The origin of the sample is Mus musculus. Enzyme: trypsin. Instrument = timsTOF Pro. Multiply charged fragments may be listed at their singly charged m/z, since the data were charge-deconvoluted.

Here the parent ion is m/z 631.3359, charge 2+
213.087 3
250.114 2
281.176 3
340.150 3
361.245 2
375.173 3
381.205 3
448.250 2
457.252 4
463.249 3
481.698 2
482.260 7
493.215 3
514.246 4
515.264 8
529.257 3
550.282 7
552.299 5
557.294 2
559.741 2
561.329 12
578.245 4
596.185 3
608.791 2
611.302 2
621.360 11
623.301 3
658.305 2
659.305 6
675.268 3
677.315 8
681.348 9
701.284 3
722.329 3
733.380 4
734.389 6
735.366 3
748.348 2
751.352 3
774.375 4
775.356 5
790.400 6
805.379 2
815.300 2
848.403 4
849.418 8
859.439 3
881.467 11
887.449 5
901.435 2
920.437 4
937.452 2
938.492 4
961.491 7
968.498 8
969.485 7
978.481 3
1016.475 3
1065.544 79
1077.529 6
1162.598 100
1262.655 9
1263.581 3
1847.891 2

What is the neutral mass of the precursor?
By the relation M = (m/z − 1.00728) × 2, M is 1260.657 Da.

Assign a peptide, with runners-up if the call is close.
VPPSTVEYLEK, very strong, 99%

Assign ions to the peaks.
552.30 y4
681.35 y5
881.47 y7
968.50 y8
1065.54 y9
1162.60 y10
482.26 b5
611.30 internal PPSTVE
677.32 internal PSTVEY

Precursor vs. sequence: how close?
Referenced to the computed m/z of 631.3374, the error is -2.3 ppm.

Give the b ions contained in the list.
b5.

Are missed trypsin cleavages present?
It has none.